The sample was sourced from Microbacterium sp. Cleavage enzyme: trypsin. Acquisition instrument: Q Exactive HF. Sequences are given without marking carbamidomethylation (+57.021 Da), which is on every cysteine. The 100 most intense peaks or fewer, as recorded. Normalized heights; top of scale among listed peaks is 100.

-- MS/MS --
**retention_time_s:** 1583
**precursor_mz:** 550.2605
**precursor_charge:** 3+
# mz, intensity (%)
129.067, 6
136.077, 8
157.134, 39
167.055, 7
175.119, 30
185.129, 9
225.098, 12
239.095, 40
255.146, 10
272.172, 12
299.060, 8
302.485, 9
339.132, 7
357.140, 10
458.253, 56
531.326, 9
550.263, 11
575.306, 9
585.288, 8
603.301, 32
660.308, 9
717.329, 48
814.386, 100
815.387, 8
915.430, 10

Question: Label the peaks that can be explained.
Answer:
129.067: b2
157.134: internal AL-CO
175.119: y1
185.129: internal AL
225.098: internal HS
255.146: y2-NH3
272.172: y2
357.140: internal PGSD
458.253: y3
550.263: p³⁺
575.306: a6
585.288: b6-H2O
603.301: b6
660.308: y5
717.329: y6
814.386: y7
815.387: y7 13C
915.430: y8

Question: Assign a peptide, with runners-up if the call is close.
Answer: GALHSHMTPGSDWPR, probability 99%

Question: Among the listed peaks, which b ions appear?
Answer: b2 and b6.

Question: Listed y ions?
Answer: y1, y2, y3, y5, y6, y7 and y8.